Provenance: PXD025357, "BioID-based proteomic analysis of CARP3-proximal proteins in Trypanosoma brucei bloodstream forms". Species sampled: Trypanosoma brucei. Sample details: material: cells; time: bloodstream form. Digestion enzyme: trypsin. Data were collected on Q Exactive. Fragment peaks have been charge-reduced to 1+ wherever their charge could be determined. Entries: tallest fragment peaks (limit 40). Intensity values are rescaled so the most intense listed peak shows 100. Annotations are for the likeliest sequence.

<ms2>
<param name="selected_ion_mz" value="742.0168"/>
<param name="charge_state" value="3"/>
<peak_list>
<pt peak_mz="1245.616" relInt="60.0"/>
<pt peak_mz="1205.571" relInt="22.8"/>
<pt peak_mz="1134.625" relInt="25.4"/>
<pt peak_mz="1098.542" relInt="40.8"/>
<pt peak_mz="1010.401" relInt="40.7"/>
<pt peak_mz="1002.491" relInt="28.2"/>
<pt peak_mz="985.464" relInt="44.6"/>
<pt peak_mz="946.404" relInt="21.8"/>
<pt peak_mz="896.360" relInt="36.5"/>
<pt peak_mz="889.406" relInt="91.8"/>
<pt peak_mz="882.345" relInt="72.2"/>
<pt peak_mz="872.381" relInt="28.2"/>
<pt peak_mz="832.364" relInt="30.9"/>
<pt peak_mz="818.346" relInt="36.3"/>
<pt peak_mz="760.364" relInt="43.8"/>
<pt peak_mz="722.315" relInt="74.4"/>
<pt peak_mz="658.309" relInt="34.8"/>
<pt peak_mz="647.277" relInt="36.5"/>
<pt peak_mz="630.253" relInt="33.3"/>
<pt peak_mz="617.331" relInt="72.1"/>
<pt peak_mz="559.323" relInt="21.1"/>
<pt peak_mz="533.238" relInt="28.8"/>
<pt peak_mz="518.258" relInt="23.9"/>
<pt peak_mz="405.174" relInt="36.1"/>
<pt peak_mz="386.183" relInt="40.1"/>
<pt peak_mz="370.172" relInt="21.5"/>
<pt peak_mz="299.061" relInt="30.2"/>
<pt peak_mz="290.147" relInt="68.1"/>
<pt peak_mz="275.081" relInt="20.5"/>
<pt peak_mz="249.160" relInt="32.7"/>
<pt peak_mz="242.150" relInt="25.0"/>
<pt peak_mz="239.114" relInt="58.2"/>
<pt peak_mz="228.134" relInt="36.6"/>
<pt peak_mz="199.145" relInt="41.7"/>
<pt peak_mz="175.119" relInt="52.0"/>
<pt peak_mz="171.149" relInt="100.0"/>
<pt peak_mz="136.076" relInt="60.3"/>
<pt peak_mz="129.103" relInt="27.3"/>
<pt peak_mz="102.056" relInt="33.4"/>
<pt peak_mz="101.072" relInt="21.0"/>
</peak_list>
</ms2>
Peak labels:
175.119: y1 +R
290.147: y2 +D
405.174: y3 +D
518.258: y4 +I
722.315: y6 +GM[Oxidation]
896.360: y7 +C[Propionamide]
199.145: b2 +VV
647.277: y5-H2O
832.364: y7-CH4SO
171.149: a2
370.172: internal PGTN
533.238: internal PGTNY
101.072: imm(Q)
102.056: imm(E)
136.076: imm(Y)
Assignment: VVPGTNYNLEIQC[Propionamide]GM[Oxidation]IDDR (confidence 0.40)
Observed mass: 2223.029 Da